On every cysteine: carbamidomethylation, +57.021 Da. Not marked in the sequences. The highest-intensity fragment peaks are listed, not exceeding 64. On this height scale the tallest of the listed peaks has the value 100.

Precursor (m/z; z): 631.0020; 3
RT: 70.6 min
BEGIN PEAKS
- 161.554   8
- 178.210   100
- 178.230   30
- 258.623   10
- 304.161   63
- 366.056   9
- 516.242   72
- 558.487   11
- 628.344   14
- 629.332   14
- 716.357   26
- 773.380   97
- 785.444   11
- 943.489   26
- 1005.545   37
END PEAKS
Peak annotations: y(2) = 304.161; y(4) = 516.242; y(4)(2+) = 258.623; y(5) = 629.332; y(6) = 716.357; y(7) = 773.380; y(9) = 943.489; b(7) = 785.444; b(9) = 1005.545
Candidate: GSTK[GG]IALYGLGSIPDER (secure, 99%)
PTMs: a diglycine remnant of ubiquitin on K4 | Share of listed intensity explained: 67% | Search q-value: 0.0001 | Precursor neutral mass: 1889.984 Da

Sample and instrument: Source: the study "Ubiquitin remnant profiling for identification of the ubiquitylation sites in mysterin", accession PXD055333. The specimen is from Homo sapiens. The sample: strain: HEK293T; material: cells; genotype: mysterin RING finger and RZ finger mutant (H4014N/H4509A) overexpression; extract: K-ε-GG ubiquitin remnant peptide enrichment. Protease: trypsin. Fragmentation was carried out by HCD, with Orbitrap Fusion Lumos as the instrument.